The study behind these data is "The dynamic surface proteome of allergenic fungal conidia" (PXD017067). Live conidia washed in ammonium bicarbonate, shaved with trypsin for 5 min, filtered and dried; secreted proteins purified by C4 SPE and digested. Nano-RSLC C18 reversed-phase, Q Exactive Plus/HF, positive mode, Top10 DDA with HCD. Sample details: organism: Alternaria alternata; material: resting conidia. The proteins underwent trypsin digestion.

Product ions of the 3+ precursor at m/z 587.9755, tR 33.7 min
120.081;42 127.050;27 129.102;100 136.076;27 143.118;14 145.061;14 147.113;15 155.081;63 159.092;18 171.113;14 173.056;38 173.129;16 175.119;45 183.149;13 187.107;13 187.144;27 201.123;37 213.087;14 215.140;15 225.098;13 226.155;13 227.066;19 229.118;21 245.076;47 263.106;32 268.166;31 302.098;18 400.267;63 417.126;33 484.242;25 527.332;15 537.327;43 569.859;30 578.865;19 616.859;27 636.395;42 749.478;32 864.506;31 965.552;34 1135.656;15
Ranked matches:
#1 GDEDIPGLTDIVHPKR (confidence 99%)
Molecular formula: C76H124N22O26
Theoretical neutral mass: 1760.9057 Da
Error: -0.6 ppm
Measured neutral mass: 1760.905 Da
Stretches of unproven order: G1-D2, G7-L8, P14-K15
Explained peaks:
145.06 → a2
173.06 → b2
175.12 → y1
268.17 → internal IPG
302.10 → b3
400.27 → y3
417.13 → b4
484.24 → internal PGLTD
537.33 → y4
616.86 → y11^2
636.40 → y5
749.48 → y6
864.51 → y7
965.55 → y8
1135.66 → y10